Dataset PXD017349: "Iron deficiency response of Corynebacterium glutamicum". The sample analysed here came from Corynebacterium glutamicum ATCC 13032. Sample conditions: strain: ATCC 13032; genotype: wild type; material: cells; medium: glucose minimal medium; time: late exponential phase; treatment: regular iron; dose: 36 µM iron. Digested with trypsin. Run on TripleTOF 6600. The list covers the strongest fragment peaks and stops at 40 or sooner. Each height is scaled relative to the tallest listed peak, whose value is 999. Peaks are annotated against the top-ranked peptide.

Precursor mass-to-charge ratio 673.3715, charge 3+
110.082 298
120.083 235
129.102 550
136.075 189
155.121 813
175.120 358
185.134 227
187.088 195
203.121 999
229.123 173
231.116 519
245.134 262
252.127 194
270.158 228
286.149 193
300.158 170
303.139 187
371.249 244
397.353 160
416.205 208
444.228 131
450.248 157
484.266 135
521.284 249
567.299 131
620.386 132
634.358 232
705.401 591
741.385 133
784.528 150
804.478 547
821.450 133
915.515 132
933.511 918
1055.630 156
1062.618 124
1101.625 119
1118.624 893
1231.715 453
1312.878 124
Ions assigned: y1 175.120, y3 450.248, y4 521.284, y5 634.358, y6 705.401, y7 804.478, y8 933.511, y10 1118.624, y11 1231.715, b2 231.116, y2-NH3 286.149, y8-H2O 915.515, y10-NH3 1101.625, a2 203.121, internal-ML 245.134, imm F 120.083
Likeliest peptide: VMLLGSGELGKEVAIAFQR (0.99)
Chemical formula: C90H152N24O26S; Theoretical neutral mass: 2017.1030 Da; Precursor error: -5.1 ppm; Share of listed intensity explained: 57%; Protein: Formate-dependent phosphoribosylglycinamide formyltransferase (purT, Q8NM23); Protein positions: 18-36; Measured neutral mass: 2017.093 Da; Order not fixed by the main ion series: V1-M2, L3-E8, G10-K11, F17-Q18